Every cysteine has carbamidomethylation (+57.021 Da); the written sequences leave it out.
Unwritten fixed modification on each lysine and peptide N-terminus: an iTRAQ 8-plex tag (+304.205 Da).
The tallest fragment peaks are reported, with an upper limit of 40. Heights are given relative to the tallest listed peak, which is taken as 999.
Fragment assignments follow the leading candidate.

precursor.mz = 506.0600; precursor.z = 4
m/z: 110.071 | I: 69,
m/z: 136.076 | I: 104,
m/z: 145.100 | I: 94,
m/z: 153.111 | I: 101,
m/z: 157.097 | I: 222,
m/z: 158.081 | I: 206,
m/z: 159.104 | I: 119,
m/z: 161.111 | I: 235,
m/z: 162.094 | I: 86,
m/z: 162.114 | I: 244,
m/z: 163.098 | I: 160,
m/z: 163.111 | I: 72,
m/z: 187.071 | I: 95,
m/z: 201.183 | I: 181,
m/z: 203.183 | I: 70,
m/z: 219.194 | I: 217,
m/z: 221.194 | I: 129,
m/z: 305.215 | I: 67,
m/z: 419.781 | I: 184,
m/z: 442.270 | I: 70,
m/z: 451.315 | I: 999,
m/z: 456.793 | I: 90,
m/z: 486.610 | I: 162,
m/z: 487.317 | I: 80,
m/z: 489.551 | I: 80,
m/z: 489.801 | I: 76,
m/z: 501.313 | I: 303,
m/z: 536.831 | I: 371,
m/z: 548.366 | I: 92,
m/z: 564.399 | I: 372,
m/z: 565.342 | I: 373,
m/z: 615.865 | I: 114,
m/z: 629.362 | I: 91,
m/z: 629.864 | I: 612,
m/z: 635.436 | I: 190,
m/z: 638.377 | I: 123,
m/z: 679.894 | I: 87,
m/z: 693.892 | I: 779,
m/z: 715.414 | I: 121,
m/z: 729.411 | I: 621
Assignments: [(451.315, "y1 +K"), (564.399, "y2 +I"), (635.436, "y3 +A"), (419.781, "b2²⁺ +TK"), (501.313, "b3²⁺ +Y"), (536.831, "b4²⁺ +A"), (565.342, "b5²⁺ +G"), (629.864, "b6²⁺ +E"), (693.892, "b7²⁺ +Q"), (729.411, "b8²⁺ +A"), (187.071, "internal GE"), (136.076, "immonium Y"), (305.215, "cleaved tag")]
Proposed sequence: TKYAGEQAIK (99%)
Matched intensity: 60%; Residues whose order the peaks leave open: T1-K2

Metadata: Organism: Phaeodactylum tricornutum. The spectra were recorded on LTQ Orbitrap Velos.